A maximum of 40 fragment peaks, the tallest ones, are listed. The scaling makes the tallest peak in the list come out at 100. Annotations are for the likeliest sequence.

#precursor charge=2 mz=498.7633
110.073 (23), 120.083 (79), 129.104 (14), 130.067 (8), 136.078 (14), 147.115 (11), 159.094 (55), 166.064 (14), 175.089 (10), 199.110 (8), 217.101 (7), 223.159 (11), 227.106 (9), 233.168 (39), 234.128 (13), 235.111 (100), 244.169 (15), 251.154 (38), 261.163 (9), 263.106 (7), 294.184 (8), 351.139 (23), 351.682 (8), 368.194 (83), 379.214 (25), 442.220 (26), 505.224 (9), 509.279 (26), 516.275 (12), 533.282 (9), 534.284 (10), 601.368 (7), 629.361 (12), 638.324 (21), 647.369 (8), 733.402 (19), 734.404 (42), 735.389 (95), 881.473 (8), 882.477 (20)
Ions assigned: 159.094 (imm W), 251.154 (b(2)), 442.220 (y(6)²⁺), 379.214 (b(3)), 110.073 (imm H), 136.078 (imm Y), 516.275 (int. HQLH), 629.361 (b(5)), 223.159 (a(2)), 505.224 (y(3)), 601.368 (a(5))
Hits: {"LHQLHWY": "70%"}
Measured neutral mass: 995.512 Da

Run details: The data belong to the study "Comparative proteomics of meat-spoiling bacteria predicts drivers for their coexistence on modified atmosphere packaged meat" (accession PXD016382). Conditions of this sample: material: bacterial cells; medium: meat simulation medium; time: exponential growth phase. enzyme=trypsin. Data were collected with HCD fragmentation on Q Exactive HF-X.